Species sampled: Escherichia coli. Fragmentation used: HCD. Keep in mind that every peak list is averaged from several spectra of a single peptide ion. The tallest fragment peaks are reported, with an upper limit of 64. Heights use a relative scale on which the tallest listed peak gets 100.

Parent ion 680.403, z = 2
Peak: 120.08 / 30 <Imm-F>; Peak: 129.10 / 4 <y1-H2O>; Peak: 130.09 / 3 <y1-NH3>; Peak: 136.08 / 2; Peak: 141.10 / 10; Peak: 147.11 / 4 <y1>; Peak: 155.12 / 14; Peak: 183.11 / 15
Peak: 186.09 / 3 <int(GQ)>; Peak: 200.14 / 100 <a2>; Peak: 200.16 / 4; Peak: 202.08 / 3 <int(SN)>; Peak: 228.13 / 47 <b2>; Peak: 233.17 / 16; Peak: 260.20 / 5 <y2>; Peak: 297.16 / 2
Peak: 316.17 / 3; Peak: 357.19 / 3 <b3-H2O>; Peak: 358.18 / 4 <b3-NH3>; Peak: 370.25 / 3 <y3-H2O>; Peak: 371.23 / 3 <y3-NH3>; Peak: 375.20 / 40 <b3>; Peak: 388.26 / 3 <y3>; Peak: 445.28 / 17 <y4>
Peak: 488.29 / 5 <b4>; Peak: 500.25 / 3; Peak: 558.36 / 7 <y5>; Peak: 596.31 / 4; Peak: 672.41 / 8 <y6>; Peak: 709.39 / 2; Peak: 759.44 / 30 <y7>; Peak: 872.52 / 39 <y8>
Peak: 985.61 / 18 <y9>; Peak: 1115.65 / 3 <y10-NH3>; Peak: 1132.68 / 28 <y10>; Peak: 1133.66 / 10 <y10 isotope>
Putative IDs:
#1 NIFIISNLGQLK, probability 99%
Formula: C63H106N16O17; Explained intensity: 85%; Backbone bonds with an ion: 10 of 11